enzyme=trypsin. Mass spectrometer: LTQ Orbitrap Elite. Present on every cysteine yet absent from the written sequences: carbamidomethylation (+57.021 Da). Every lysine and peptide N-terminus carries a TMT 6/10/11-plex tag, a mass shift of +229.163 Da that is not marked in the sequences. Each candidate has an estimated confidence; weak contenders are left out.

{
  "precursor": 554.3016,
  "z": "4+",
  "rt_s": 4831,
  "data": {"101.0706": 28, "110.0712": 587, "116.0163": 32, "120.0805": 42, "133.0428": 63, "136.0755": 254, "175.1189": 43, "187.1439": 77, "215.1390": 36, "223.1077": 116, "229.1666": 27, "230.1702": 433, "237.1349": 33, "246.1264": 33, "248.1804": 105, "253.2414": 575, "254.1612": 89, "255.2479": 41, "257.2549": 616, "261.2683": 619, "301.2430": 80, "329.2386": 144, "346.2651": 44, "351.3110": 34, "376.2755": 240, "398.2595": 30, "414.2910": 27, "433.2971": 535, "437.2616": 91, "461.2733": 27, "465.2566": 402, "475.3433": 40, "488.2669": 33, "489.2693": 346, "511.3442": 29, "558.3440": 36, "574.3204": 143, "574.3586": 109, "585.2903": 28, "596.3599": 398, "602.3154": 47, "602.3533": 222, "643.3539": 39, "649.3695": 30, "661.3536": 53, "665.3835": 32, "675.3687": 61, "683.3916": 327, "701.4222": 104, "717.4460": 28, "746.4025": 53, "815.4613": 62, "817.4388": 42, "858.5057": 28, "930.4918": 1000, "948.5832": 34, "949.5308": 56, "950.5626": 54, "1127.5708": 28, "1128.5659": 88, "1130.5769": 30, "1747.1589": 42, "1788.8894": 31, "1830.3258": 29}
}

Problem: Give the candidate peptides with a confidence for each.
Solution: VCLVNDPRPNHSYGK
Confidence: 0.99

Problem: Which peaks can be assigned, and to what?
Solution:
imm H: 110.0712
imm C(cam): 133.0428
imm Y: 136.0755
intact tag: 230.1702
internal-PR: 254.1612
a1: 301.2430
b1: 329.2386
y1: 376.2755
y2: 433.2971
a2: 461.2733
internal-PRPN: 465.2566
b2: 489.2693
a3: 574.3586
y3: 596.3599
internal-PRPNH: 602.3154
b3: 602.3533
y4-H2O: 665.3835
y4: 683.3916
b4: 701.4222
b5: 815.4613
b6: 930.4918
Apparently also in the isolation window: ALCTAAQNQVK, charge 3, m/z 554.65; its peaks: b2 414.2910, y2 475.3433, b3 574.3204, b4 675.3687, y4 717.4460, b5 746.4025, b6 817.4388